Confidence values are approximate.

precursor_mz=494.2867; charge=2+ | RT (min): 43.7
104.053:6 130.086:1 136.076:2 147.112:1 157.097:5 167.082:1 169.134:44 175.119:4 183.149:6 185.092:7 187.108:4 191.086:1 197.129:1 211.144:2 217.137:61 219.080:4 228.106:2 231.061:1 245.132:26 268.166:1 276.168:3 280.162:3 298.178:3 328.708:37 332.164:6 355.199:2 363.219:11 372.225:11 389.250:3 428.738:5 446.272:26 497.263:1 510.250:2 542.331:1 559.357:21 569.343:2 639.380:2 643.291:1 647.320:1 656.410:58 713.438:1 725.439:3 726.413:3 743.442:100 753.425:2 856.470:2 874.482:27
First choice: LMSPLGITR (99%)
Modifications: none | Elemental formula: C43H78N12O12S | Mass error: +0.6 ppm | Intensity explained: 86% | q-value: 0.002 | Measured neutral mass: 986.559 Da
Matched peaks:
m/z 743.442: y7+
m/z 217.137: a2+
m/z 656.410: y6+
m/z 328.708: y6++
m/z 874.482: y8+
m/z 245.132: b2+
m/z 446.272: y4+
m/z 559.357: y5+
m/z 372.225: y7++
m/z 363.219: y7-H2O++
m/z 185.092: internal-SP
m/z 183.149: internal-PL-CO
m/z 332.164: b3+
m/z 104.053: imm. M
m/z 157.097: internal-SP-CO
m/z 428.738: y8-H2O++
m/z 219.080: internal-MS
m/z 175.119: y1+
m/z 276.168: y2+
m/z 726.413: y7-NH3+
m/z 389.250: y3+
m/z 298.178: internal-SPL
m/z 211.144: internal-PL
m/z 856.470: y8-H2O+
m/z 355.199: internal-SPLG
m/z 639.380: y6-NH3+
m/z 191.086: internal-MS-CO
m/z 167.082: internal-SP-H2O
m/z 268.166: internal-PLG
m/z 542.331: y5-NH3+

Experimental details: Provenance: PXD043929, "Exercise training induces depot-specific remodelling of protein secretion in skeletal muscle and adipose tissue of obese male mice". Sample from Mus musculus. Cleavage enzyme: trypsin.